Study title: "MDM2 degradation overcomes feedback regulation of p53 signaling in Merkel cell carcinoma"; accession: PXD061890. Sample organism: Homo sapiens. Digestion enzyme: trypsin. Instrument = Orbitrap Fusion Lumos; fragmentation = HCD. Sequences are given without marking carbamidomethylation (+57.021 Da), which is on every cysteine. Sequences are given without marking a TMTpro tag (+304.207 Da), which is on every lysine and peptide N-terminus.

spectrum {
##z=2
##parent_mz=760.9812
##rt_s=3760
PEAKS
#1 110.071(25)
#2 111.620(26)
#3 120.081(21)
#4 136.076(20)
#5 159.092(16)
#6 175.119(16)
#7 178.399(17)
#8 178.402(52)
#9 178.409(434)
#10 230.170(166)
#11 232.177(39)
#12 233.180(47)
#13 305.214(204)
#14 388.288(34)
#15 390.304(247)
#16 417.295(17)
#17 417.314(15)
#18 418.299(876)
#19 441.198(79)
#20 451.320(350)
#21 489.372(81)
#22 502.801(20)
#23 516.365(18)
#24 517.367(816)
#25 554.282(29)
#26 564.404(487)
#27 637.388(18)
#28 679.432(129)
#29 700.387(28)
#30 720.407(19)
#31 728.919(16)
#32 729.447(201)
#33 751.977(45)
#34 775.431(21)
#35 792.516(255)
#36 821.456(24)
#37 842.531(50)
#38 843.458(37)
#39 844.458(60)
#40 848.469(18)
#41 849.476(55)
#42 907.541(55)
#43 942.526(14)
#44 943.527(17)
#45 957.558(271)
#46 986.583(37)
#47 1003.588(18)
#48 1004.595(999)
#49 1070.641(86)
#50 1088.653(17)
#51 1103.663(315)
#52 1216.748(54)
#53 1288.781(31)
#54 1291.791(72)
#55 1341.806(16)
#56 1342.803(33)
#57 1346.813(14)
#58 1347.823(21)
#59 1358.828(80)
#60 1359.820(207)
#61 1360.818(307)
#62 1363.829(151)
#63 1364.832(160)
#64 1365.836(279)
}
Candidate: IVPDLDLK (prob. 0.99)
Modified residues: only the fixed ones; Theoretical neutral mass: 1519.9471 Da; Share of listed intensity explained: 67%; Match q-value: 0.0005; Source protein: SEC23-interacting protein (SEC23IP, Q9Y6Y8); Residues: 835-842; Neutral mass: 1519.948 Da; Specificity: one end was not made by the enzyme
Peak assignments: y6 1004.595 | b1 418.299 | b2 517.367 | y2 564.404 | y1 451.320 | y7 1103.663 | b6 957.558 | y4 792.516 | a1 390.304 | intact tag 305.214 | b4 729.447 | y3 679.432 | b7 1070.641 | a2 489.372 | PDLD internal 441.198 | y5 907.541 | b5 842.531 | parent-H2O(2+) 751.977 | y6-H2O 986.583 | PDLDL internal 554.282 | y6(2+) 502.801